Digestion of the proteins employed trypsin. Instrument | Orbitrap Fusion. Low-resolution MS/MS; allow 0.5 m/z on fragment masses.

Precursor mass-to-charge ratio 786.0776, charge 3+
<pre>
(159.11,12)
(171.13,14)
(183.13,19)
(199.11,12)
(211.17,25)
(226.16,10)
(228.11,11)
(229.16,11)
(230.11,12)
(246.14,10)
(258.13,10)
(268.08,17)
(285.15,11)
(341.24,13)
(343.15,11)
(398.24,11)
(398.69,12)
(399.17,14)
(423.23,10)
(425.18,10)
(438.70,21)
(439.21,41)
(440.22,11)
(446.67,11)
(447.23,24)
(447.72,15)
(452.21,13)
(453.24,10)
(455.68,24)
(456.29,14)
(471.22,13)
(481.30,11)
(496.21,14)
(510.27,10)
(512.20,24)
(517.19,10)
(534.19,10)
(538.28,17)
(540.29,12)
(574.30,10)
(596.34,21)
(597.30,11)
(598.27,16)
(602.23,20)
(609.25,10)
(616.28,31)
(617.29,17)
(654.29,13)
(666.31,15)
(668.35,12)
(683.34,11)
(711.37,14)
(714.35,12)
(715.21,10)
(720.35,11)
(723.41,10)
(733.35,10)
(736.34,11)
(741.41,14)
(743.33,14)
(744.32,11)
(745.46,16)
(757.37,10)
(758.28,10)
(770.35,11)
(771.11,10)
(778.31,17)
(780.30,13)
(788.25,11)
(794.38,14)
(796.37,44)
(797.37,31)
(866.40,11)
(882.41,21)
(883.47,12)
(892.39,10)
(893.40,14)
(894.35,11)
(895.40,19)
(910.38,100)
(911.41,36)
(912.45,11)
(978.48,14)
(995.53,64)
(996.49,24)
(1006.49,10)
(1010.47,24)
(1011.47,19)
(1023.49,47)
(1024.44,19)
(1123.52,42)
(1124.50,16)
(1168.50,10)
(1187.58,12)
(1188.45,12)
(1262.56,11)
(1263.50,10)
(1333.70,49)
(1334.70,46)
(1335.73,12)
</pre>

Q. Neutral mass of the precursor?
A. Take the m/z, subtract 1.00728, multiply what remains by 3, and you get 2355.211 Da.

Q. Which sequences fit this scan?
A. QRPNWNNIPLLDVQQMYVK
Confidence in the match: 99%

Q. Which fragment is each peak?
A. 159.11 is Imm-W, 228.11 is y2-H2O, 229.16 is y2-NH3, 246.14 is y2, 268.08 is b2-NH3, 285.15 is b2, 398.69 is b6++ or y6++, 455.68 is b7++, 496.21 is b4, 512.20 is b8++, 540.29 is y4, 654.29 is a5, 668.35 is y5, 778.31 is b6-H2O or y6-H2O, 796.37 is y6 or b6, 882.41 is a7, 892.39 is b7-H2O, 893.40 is b7-NH3, 895.40 is y7, 910.38 is b7, 911.41 is b7 iso1, 995.53 is a8, 1006.49 is b8-NH3, 1010.47 is y8, 1011.47 is y8 iso1, 1023.49 is b8, 1024.44 is b8 iso1, 1123.52 is y9, 1124.50 is y9 iso1, 1333.70 is y11, 1334.70 is y11 iso1

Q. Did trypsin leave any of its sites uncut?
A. No, none.

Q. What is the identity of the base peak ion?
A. The peak at m/z 910.38 is b7: the first 7 residues (QRPNWNN), charge 1+.